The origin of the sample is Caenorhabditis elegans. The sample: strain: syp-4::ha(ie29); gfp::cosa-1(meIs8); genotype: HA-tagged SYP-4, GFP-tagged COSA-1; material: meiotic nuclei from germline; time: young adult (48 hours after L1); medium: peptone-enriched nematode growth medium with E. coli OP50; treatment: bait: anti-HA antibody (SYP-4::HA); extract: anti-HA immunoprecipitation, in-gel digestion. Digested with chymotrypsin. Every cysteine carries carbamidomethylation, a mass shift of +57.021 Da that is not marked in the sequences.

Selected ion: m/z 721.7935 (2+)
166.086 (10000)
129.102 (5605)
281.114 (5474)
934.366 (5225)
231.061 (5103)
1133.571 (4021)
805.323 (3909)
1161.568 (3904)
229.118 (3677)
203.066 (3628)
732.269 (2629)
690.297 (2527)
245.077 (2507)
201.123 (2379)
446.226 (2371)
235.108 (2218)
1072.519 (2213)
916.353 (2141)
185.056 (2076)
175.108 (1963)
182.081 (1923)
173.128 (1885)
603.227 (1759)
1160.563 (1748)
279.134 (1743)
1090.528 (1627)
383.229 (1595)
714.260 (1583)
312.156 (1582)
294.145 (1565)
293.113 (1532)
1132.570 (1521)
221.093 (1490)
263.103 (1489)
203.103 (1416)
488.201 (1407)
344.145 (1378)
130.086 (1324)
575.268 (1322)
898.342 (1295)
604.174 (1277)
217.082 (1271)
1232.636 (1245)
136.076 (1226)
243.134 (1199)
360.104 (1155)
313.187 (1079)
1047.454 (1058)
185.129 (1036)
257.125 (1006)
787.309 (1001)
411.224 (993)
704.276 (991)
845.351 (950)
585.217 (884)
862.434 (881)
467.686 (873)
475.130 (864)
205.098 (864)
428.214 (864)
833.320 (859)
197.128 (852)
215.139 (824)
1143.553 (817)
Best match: TTKDEDDELDDF
Match confidence: near certain, 99%
Also possible: none found
Modified residues: none; Elemental formula: C59H87N13O29; Monoisotopic mass: 1441.5733 Da; Mass error: -0.6 ppm; Share of listed intensity explained: 37%; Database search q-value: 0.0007; From protein: NUC153 domain-containing protein (CELE_F58B3.4, Q20969); Observed mass: 1441.572 Da; Termini: one end was not made by the enzyme
What each peak is: 166.09 -> y1, 175.11 -> a2, 203.10 -> b2, 263.10 -> y2-H2O, 281.11 -> y2, 313.19 -> b3-H2O, 344.15 -> int(LDD), 360.10 -> int(DED), 428.21 -> b4-H2O, 446.23 -> b4, 467.69 -> b8^2, 475.13 -> int(DEDD), 488.20 -> int(KDED), 575.27 -> b5, 690.30 -> b6, 787.31 -> b7-H2O, 805.32 -> b7, 916.35 -> b8-H2O, 934.37 -> b8, 1047.45 -> b9